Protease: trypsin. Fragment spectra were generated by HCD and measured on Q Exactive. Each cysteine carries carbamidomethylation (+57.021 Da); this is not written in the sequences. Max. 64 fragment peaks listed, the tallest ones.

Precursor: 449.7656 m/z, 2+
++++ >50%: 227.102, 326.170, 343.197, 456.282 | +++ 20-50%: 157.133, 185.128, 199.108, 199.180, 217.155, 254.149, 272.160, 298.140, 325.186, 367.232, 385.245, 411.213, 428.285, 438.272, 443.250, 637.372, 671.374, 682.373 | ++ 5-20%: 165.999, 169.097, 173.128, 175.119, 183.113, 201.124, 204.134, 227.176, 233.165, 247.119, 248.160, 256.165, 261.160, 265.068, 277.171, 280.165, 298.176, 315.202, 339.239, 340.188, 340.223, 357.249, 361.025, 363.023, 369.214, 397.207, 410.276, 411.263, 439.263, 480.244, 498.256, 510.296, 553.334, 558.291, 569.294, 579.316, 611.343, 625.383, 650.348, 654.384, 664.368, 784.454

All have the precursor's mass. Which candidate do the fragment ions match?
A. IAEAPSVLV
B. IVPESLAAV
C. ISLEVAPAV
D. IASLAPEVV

(D)
Counting the matched b and y ions gives 2 for A, 1 for B, 3 for C and 8 for D.

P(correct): 99%
Marked peaks:
y2: 217.155
y4: 443.250
b2: 185.128
b3: 272.160
b4: 385.245
b5: 456.282
b6: 553.334
b7: 682.373
b3-H2O: 254.149
b4-H2O: 367.232
b5-H2O: 438.272
b7-H2O: 664.368
a2: 157.133
a4: 357.249
a5: 428.285
a7: 654.384
APE internal: 298.140
PEV internal: 326.170
ASLA internal: 343.197
SLAP internal: 369.214
APEV internal: 397.207